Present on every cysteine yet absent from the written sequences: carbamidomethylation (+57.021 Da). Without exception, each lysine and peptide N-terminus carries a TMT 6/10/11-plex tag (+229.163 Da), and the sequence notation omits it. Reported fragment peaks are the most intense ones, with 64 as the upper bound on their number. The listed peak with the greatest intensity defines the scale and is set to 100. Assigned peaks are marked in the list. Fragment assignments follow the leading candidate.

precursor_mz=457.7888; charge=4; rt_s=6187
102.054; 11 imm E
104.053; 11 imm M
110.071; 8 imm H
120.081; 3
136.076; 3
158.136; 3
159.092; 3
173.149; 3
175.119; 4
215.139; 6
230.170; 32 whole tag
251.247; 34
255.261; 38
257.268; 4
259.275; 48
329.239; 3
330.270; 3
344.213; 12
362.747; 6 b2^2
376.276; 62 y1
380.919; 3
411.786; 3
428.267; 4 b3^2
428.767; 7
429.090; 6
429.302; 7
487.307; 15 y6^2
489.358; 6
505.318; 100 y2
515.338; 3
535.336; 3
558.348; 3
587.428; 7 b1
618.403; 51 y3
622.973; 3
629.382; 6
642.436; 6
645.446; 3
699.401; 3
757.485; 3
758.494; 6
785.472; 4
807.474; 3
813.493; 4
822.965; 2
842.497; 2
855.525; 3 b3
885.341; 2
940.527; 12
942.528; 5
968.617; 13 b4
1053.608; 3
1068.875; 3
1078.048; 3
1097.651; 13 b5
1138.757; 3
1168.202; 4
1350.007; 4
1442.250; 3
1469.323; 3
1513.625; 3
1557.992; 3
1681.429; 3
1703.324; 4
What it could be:
* KHMIEILEK, probability 99%
Chemical formula: C75[13C]12H149N16[15N]3O20S | Theoretical neutral mass: 1827.1261 Da | Organism: Mytilus galloprovincialis | Precursor neutral mass: 1827.126 Da

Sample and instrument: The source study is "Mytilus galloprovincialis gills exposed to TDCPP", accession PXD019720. The biological material was derived from Mytilus galloprovincialis. Experimental condition: run type: fraction series; material: gills; mixed conditions: control, solvent control (acetone) and TDCPP 10 µg/L at 7 and 28 days; extract: high pH reversed-phase peptide fraction; fraction: fraction 7. Digestion was done with trypsin. Instrument used: LTQ Orbitrap Elite.